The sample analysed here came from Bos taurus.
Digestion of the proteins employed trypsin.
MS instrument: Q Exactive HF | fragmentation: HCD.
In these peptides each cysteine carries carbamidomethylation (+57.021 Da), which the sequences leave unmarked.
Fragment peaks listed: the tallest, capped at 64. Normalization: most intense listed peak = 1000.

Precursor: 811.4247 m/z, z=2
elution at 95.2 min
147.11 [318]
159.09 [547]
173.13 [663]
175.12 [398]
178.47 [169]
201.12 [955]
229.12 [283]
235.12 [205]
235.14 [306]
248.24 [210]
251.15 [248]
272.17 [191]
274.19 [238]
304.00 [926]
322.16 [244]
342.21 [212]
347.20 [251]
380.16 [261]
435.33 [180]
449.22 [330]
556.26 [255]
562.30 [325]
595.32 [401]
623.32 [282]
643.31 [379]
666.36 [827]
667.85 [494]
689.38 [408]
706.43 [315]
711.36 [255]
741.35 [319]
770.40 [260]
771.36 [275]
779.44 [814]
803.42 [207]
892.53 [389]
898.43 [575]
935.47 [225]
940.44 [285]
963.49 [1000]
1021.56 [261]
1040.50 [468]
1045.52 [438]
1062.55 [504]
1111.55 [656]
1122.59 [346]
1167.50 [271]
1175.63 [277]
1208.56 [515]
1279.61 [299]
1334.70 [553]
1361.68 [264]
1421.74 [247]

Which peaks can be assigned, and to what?
173.13 = a2+; 175.12 = y1+; 201.12 = b2+; 347.20 = y3+; 556.26 = int(PDTEL); 595.32 = y5+; 666.36 = y6+; 667.85 = y12++; 711.36 = y13++; 779.44 = y7+; 892.53 = y8+; 1021.56 = y9+; 1334.70 = y12+; 1421.74 = y13+

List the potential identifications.
SLSPDTELLATFATR
Confidence: very strong, 99%

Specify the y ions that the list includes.
y1, y3, y5, y6, y7, y8, y9, y12 and y13.

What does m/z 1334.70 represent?
m/z 1334.70: y12+, the last 12 residues (PDTELLATFATR), charge 1+.